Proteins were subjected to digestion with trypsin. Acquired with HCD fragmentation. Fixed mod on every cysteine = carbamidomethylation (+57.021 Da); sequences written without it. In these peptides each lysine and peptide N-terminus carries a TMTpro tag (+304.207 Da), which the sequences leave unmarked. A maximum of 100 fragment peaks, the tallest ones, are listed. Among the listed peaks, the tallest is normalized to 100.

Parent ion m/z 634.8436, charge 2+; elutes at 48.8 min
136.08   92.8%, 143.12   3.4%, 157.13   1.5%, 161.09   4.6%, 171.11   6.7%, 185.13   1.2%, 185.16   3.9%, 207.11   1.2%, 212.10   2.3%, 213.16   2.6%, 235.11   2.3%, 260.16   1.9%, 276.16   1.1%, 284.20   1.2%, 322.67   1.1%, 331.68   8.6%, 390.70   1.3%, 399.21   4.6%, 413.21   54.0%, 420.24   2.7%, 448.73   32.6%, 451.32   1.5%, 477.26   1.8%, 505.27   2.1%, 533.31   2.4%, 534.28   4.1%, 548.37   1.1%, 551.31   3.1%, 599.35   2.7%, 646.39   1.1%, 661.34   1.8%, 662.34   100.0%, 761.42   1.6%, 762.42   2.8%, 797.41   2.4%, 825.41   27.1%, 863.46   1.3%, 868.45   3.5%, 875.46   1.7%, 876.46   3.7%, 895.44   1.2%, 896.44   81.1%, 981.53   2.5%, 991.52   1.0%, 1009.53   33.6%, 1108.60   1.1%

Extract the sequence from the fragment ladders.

Precursor record: m/z 634.8436 | charge 2+ | neutral mass 1267.673 Da.

Here is the b series, read from the N-terminus and starting from a proton (1.007):
b1 420.24: +419.23 = D with the terminal +304.21
b2 477.26: +57.02 = G
b3 534.28: +57.02 = G
b4 662.34: +128.06 = Q
b5 825.41: +163.07 = Y
b6 896.44: +71.03 = A
b7 1009.53: +113.09 = L/I
b8 1108.60: +99.07 = V
Between the last b ion and the whole peptide (MH+ - H2O): 142.07 = tentatively A + A

Reading, N- to C-terminus: DGGQYALV[142.07] (unresolved stretches are given as masses). L stands for leucine or isoleucine, which have the same mass.

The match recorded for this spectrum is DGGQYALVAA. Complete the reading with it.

142.07: AA, 142.074 by calculation
Its calculated mass is 1267.673 Da, and the precursor gives 1267.673.

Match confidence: very strong, 99%
Peak identities:
  161.09 y2
  260.16 y3
  420.24 b1
  477.26 b2
  534.28 b3
  662.34 b4
  825.41 b5
  896.44 b6
  1009.53 b7
  1108.60 b8
  991.52 b7-H2O
  797.41 a5
  868.45 a6
  981.53 a7
  143.12 internal VA-CO
  157.13 internal AL-CO
  171.11 internal VA
  185.13 internal AL
  185.16 internal LV-CO
  207.11 internal YA-CO
  213.16 internal LV
  235.11 internal YA
  284.20 internal ALV
  136.08 imm(Y)